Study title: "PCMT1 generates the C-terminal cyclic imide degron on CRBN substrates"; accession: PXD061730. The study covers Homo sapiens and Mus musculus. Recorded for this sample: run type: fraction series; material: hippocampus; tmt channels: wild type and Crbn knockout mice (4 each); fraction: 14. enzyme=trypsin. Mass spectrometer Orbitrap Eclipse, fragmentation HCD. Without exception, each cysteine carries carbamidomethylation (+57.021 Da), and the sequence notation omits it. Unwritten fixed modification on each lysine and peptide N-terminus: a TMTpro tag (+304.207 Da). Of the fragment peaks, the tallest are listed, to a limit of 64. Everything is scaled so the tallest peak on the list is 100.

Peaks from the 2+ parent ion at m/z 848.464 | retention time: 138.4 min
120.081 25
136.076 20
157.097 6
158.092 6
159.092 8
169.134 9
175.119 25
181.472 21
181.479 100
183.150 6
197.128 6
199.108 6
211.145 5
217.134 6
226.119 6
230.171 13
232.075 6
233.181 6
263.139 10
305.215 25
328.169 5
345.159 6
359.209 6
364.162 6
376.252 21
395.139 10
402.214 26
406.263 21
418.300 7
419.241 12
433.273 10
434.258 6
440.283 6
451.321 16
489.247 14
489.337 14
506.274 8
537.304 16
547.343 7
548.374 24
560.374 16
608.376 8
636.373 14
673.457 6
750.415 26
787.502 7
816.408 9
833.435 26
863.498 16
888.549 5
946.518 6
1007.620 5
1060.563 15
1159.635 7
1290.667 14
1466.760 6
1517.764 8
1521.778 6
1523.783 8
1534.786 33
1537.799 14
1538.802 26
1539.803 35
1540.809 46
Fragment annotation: 175.12 y1 +R, 419.24 y3 +PF, 506.27 y4 +S, 833.44 y7 +PVM, 946.52 y8 +L, 1060.56 y9 +N, 1159.64 y10 +V, 1290.67 y11 +M, 406.26 b1 +T, 537.30 b2 +M, 636.37 b3 +V, 750.42 b4 +N, 863.50 b5 +L, 158.09 y1-NH3, 402.21 y3-NH3, 489.25 y4-NH3, 816.41 y7-NH3, 608.38 a3, 328.17 internal-PVM, 345.16 internal-MVN, 120.08 Imm-F, 305.22 tag ion
Best hit: TMVNLPVMSPFR
ID confidence: firm
Not ruled out: none
Mods: only the fixed ones | Explained intensity: 36% | Source protein: Inositol-trisphosphate 3-kinase A (Itpka, Q8R071) | Position in protein: 170-181 | Precursor neutral mass: 1694.913 Da | Stretches of unproven order: P6-M8, P10-F11